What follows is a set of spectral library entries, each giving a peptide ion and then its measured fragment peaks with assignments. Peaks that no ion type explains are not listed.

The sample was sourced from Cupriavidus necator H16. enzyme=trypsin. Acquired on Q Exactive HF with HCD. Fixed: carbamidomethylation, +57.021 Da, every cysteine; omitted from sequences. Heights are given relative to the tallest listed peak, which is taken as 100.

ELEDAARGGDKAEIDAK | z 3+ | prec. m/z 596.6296
129.103 44 y(1)-H2O
130.087 7 y(1)-NH3
147.113 14 y(1)
215.139 79 a(2)
218.150 94 y(2)
225.123 24 b(2)-H2O
243.134 15 b(2)
446.261 9 y(4)
469.192 9 b(4)-H2O
575.304 8 y(5)
590.626 34 precursor-H2O+++
590.962 49 precursor-H2O+++ M+1
615.827 7 y(12)++
646.341 7 y(6)
651.345 28 y(13)++
700.342 8 y(14)-NH3++
708.856 50 y(14)++
764.376 29 y(15)-H2O++
773.378 100 y(15)++
776.864 25 b(15)-H2O++
777.367 28 b(15)-H2O++ M+1
996.430 9 b(10)-H2O
Reliability: high, 99%

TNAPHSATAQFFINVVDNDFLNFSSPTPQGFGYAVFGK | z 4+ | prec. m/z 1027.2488
351.202 54 y(3)
375.202 13 internal-FIN
450.270 15 y(4)
490.232 18 b(10)++
521.308 15 y(5)
555.255 10 b(11)-NH3++
563.767 31 b(11)++
585.800 81 y(11)++
628.790 11 b(12)-NH3++
637.300 28 b(12)++
684.850 22 y(13)++
693.844 12 b(13)++
728.367 12 y(14)++
741.393 28 y(7)
750.865 16 b(14)++
791.889 9 b(15)-NH3++
800.399 42 b(15)++
851.401 11 b(9)
888.462 10 y(8)
945.482 43 y(9)
979.459 43 b(10)
1126.527 48 b(11)
1170.594 100 y(11)
1271.645 11 y(12)
1273.596 41 b(12)
1350.686 13 y(13)-H2O
1368.695 88 y(13)
1386.681 28 b(13)
1455.726 29 y(14)
1542.758 27 y(15)
1599.793 13 b(15)
1698.857 9 b(16)
Reliability: high, 99%

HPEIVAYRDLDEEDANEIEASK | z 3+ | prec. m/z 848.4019
199.108 7 internal-PE-CO
227.103 15 internal-PE
234.145 16 y(2)
235.119 46 b(2)
305.182 17 y(3)
340.187 8 internal-PEI
346.151 11 b(3)-H2O
434.224 14 y(4)
547.308 6 y(5)
646.325 9 b(11)-H2O++
655.332 7 b(11)++
802.715 18 y(21)+++
832.880 9 b(14)-H2O++
841.888 6 b(14)++
842.397 100 precursor-H2O+++
861.431 10 y(8)
877.404 6 b(15)++
925.418 5 b(16)-H2O++
934.425 5 b(16)++
934.928 7 b(16)++ M+1
976.455 6 y(9)
984.445 12 y(17)++
989.942 10 b(17)-H2O++
990.443 14 b(17)-NH3++
998.946 15 b(17)++
1033.980 16 y(18)++
1046.485 4 b(18)-H2O++
1046.984 6 b(18)-NH3++
1055.491 5 b(18)++
1090.522 22 y(19)++
1111.007 9 b(19)-H2O++
1120.008 7 b(19)++
1146.529 7 b(20)-H2O++
1155.042 31 y(20)++
1203.570 37 y(21)++
1234.541 10 y(11)
Reliability: high, 99%

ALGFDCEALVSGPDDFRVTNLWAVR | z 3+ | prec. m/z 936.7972
242.150 18 b(3)
320.124 7 internal-GFD
361.117 6 internal-CEA
476.145 6 internal-DCEA
631.362 32 y(10)++
688.875 12 y(11)++
793.318 7 b(7)
794.915 9 y(13)++
823.427 39 y(14)++
864.351 6 b(8)
866.942 100 y(15)++
916.477 64 y(16)++
973.019 54 y(17)++
1008.537 61 y(18)++
1073.057 25 y(19)++
1153.074 39 y(20)++
1210.586 55 y(21)++
1261.717 7 y(10)
1284.124 10 y(22)++
1312.632 41 y(23)++
Reliability: high, 99%

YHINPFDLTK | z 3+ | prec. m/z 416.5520
110.072 45 immonium H
120.081 100 immonium F
129.102 27 y(1)-H2O
130.086 17 y(1)-NH3
136.076 25 immonium Y
147.113 35 y(1)
201.124 22 internal-DL-CO
229.118 14 internal-DL
230.150 9 y(2)-H2O
248.161 46 y(2)
301.130 47 b(2)
360.156 10 internal-PFD
360.700 13 y(6)++
361.245 20 y(3)
414.213 21 b(3)
458.262 7 y(4)-H2O
476.272 62 y(4)
500.263 8 a(4)
511.230 6 b(4)-NH3
528.257 72 b(4)
623.340 17 y(5)
625.305 10 b(5)
Reliability: high, 99%

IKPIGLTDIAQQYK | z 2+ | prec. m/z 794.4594
129.102 100 y(1)-H2O
136.076 6 immonium Y
147.113 8 y(1)
183.149 32 internal-PI-CO
211.144 16 internal-PI
242.186 14 b(2)
268.166 12 internal-PIG
310.176 7 y(2)
381.250 9 internal-PIGL
438.236 5 y(3)
566.293 5 y(4)
597.324 4 internal-PIGLTD
637.331 9 y(5)
664.863 4 y(12)-H2O++
673.870 59 y(12)++
737.917 12 y(13)++
750.415 8 y(6)
865.442 11 y(7)
966.490 20 y(8)
1079.577 6 y(9)
1136.595 46 y(10)
1249.683 9 y(11)
1346.733 54 y(12)
Reliability: high, 99%